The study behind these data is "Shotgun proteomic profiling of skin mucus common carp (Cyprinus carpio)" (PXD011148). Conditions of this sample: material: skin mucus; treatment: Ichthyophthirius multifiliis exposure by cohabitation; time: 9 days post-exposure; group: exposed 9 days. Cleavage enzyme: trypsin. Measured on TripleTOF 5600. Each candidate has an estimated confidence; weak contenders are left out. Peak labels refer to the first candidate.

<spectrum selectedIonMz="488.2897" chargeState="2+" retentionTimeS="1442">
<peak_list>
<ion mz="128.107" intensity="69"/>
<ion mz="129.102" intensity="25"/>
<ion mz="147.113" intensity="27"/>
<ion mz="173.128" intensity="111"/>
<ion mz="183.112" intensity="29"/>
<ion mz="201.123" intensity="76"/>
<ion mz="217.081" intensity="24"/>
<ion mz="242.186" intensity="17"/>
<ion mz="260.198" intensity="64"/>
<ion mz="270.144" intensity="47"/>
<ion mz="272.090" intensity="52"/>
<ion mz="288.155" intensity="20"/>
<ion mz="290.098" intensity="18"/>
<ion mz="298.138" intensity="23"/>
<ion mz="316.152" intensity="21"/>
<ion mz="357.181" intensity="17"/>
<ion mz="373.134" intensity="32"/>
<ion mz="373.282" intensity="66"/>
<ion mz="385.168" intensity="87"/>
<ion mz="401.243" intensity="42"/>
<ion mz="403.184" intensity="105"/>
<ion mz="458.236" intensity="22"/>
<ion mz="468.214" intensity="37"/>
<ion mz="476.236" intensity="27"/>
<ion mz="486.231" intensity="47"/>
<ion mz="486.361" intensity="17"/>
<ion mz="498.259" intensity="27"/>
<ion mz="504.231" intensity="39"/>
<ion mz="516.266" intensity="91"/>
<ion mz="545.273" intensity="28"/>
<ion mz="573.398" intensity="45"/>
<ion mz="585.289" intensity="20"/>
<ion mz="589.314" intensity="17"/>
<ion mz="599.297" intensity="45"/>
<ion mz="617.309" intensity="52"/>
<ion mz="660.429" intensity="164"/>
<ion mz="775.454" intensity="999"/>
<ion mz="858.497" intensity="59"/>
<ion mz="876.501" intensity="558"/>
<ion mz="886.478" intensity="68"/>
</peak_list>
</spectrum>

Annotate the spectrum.
147.11 is y1 +K, 260.20 is y2 +I, 373.28 is y3 +I, 486.36 is y4 +I, 573.40 is y5 +S, 660.43 is y6 +S, 775.45 is y7 +D, 876.50 is y8 +T, 201.12 is b2 +VT, 316.15 is b3 +D, 403.18 is b4 +S, 129.10 is y1-H2O, 242.19 is y2-H2O, 858.50 is y8-H2O, 183.11 is b2-H2O, 298.14 is b3-H2O, 385.17 is b4-H2O, 585.29 is b6-H2O, 173.13 is a2, 288.16 is a3, 217.08 is internal TD, 272.09 is internal DSS-H2O, 290.10 is internal DSS, 401.24 is internal SSII

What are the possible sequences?
1) VTDSSIIIK, probability 99%